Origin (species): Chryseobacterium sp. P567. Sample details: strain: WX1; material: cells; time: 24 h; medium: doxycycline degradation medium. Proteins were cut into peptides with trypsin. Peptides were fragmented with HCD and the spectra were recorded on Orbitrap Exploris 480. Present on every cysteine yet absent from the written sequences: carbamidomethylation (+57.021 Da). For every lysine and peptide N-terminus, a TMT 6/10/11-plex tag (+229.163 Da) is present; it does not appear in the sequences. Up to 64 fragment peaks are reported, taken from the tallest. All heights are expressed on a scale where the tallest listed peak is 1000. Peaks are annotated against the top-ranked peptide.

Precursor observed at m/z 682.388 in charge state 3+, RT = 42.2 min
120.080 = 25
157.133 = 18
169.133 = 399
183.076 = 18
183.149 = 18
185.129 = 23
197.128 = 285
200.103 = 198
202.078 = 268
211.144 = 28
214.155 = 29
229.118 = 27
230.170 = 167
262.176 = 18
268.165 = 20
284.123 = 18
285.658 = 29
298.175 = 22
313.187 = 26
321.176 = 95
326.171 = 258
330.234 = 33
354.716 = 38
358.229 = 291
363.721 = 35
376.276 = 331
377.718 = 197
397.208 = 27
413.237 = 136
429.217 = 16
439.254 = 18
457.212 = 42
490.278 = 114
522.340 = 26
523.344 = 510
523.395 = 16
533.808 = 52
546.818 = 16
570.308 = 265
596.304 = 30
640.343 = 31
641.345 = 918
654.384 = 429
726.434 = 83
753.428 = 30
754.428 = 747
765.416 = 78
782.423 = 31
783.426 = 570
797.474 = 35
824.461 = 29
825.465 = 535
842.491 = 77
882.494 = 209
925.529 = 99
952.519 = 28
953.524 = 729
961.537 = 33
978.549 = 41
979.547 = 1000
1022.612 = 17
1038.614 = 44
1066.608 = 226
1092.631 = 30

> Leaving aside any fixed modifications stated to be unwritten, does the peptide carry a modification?
No reportable modification.

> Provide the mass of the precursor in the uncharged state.
2044.142 Da; that is (m/z − 1.00728) times 3.

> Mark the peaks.
mz,ion
120.080,immonium F
157.133,internal AI-CO
169.133,internal PV-CO
183.149,internal LP-CO
185.129,internal AI
197.128,internal PV
200.103,internal AQ
211.144,internal LP
229.118,internal VE
230.170,cleaved tag
262.176,y2++
284.123,internal PDA
313.187,internal IAQ
326.171,internal PVE
330.234,a1
358.229,b1
376.276,y1
397.208,internal PDAI
439.254,internal LPVE
457.212,internal PVEM
490.278,y6++
523.344,y2
546.818,y7++
570.308,b3
596.304,internal PDAIAQ
641.345,b4
654.384,y3
726.434,a5
754.428,b5
765.416,y4-H2O
783.426,y4
797.474,a6
825.465,b6
882.494,y5
925.529,a7
953.524,b7
961.537,y6-H2O
979.547,y6
1038.614,a8
1066.608,b8
1092.631,y7

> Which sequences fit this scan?
QPDAIAQLPVEMFK (high)

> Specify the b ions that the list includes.
b1, b3, b4, b5, b6, b7 and b8.

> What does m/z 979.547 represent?
Peak m/z 979.547 -> y6: the last 6 residues (PVEMFK), charge 1+.

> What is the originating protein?
Peptidyl-prolyl cis-trans isomerase (EU348_13940, A0A411DPC2, Chryseobacterium indologenes), residues 76 to 89.